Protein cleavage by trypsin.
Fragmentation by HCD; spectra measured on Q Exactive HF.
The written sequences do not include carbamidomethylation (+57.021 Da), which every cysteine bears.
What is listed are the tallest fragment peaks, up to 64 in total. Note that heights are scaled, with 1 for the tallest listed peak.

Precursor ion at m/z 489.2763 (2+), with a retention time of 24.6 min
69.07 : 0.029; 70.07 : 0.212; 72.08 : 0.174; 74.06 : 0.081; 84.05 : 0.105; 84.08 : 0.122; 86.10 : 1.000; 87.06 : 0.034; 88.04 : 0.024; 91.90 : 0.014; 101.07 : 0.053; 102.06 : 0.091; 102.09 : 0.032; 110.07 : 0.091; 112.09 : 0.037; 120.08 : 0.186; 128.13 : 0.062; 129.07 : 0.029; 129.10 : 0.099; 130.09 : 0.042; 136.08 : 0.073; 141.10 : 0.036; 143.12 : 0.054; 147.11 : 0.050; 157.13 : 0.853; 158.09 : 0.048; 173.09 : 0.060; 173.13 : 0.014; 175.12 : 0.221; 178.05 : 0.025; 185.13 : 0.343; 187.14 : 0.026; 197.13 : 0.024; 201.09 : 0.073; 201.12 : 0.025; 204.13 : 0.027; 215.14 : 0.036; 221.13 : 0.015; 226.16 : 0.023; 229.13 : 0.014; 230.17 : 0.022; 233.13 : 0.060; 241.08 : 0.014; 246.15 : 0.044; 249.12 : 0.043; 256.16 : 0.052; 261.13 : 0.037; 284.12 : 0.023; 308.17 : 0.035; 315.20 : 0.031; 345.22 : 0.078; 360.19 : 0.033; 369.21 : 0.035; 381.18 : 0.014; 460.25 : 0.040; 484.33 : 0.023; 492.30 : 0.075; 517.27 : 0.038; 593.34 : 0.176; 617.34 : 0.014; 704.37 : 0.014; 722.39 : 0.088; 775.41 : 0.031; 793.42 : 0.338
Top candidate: AIAETFVAR
How sure: 99%
Mods: none; Formula: C44H72N12O13; Calculated mass: 976.5342 Da; Precursor mass error: +4.0 ppm; Explained intensity: 72%; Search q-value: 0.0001
Ions assigned: 72.08 imm V | 74.06 imm T | 84.05 imm E-H2O | 86.10 imm L/I | 102.06 imm E | 112.09 imm R-NH3 | 120.08 imm F | 157.13 a2 | 158.09 y1-NH3 | 173.09 int(AE-CO) | 175.12 y1 | 185.13 b2 | 201.09 int(AE) | 221.13 int(TF-CO) | 229.13 y2-NH3 | 246.15 y2 | 249.12 int(TF) | 256.16 b3 | 345.22 y3 | 492.30 y4 | 593.34 y5 | 704.37 y6-H2O | 722.39 y6 | 775.41 y7-H2O | 793.42 y7